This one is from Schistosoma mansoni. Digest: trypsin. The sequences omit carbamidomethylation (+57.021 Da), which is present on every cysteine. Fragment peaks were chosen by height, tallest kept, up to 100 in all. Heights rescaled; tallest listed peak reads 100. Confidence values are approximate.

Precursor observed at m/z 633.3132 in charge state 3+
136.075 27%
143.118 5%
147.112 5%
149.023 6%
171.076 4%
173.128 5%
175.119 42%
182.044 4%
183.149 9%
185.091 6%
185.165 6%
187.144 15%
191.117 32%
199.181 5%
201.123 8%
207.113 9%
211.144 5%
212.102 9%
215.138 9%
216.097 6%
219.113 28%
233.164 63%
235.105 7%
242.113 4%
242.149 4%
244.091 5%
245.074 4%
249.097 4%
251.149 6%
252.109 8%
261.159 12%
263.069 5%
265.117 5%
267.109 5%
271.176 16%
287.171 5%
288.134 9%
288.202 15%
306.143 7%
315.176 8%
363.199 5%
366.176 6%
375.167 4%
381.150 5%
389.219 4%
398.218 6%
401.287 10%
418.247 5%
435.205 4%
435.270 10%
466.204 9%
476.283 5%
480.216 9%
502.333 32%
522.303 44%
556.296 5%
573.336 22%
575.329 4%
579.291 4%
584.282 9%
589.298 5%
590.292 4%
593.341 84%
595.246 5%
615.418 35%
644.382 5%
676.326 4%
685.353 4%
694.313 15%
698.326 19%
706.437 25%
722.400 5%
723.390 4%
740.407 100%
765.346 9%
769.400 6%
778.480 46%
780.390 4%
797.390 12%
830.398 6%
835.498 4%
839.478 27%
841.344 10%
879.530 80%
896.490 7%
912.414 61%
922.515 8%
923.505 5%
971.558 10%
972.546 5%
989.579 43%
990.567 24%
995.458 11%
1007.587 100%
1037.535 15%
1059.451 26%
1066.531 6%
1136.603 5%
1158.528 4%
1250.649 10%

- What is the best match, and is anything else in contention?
  FAVEHNVDM(ox)VFASFIR
Estimated confidence: very strong

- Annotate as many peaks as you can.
  y1 (175.119), a2 (191.117), b2 (219.113), y2-NH3 (271.176), int FAS-H2O (288.134), y2 (288.202), int FAS (306.143), int VEH (366.176), int EHN (381.150), y3-NH3 (418.247), y3 (435.270), int HNVD (466.204), int VEHN (480.216), y4 (522.303), y5-H2O (575.329), b5 (584.282), y5 (593.341), b6 (698.326), y6-H2O (722.400), y6 (740.407), a7 (769.400), b7 (797.390), y7 (839.478), b8 (912.414), y8-CH4SO (922.515), b9-CH4SO (995.458), y9-CH4SO (1037.535), b9 (1059.451), y10-CH4SO (1136.603), b10 (1158.528), y11-CH4SO (1250.649)

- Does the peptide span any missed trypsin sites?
  None.

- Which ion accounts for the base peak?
  The ion at m/z 740.407 is y6, corresponding to the last 6 residues (FASFIR), charge 1+.